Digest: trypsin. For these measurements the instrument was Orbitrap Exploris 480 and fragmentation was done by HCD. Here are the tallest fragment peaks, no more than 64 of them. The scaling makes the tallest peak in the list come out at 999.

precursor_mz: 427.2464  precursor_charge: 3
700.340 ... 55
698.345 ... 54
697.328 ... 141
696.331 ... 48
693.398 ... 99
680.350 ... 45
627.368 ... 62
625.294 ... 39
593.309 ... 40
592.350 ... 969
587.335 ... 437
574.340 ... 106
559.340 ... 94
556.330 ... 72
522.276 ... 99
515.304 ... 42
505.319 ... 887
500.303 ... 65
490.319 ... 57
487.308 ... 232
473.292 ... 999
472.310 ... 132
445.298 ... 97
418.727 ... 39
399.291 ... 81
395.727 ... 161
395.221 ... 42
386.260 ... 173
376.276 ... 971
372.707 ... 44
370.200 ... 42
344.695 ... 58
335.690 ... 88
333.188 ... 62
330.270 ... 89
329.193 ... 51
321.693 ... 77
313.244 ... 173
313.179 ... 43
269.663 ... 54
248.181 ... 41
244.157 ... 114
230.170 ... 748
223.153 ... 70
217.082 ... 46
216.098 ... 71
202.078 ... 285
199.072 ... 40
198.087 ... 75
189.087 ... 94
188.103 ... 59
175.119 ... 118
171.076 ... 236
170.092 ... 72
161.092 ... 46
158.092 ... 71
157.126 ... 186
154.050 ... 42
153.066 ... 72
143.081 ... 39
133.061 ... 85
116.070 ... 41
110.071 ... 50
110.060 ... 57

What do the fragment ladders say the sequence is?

Neutral precursor mass: 1278.717 Da, from m/z 427.2464 at charge 3+.

y ions read from the C-terminal end; the starting point is water plus a proton (19.018):
y1 376.276: +357.258 = K(+229.16)
y2 505.319: +129.043 = E
y3 592.350: +87.031 = S
y4 693.398: +101.048 = T
Delta mass, final y ion to intact peptide (MH+): 586.33 = an unread stretch

Beginning at a proton (1.007), read the b ions from the N-terminus:
b2 473.292: +472.285 = a gap that fits D + K(+229.16) (order open)
b3 587.335: +114.043 = N

Together the steps give {472.285}NTSEK(tmt), with each open stretch written as its mass.

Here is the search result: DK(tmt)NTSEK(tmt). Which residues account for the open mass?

472.285: DK(tmt), 472.285 by calculation
Total: 1278.719 Da calculated, 1278.717 Da from the precursor.

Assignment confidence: very likely
Annotated peaks: 376.28 -> y1 | 505.32 -> y2 | 592.35 -> y3 | 693.40 -> y4 | 473.29 -> b2 | 587.34 -> b3 | 344.70 -> b4++ | 487.31 -> y2-H2O | 244.16 -> y2-H2O++ | 574.34 -> y3-H2O | 395.22 -> y5-H2O++ | 335.69 -> b4-H2O++ | 445.30 -> a2 | 559.34 -> a3 | 161.09 -> internal TS-CO | 171.08 -> internal TS-H2O | 188.10 -> internal NT-CO | 189.09 -> internal TS | 198.09 -> internal NT-H2O | 199.07 -> internal SE-H2O | 216.10 -> internal NT | 217.08 -> internal SE | 472.31 -> internal K(tmt)N | 230.17 -> intact tag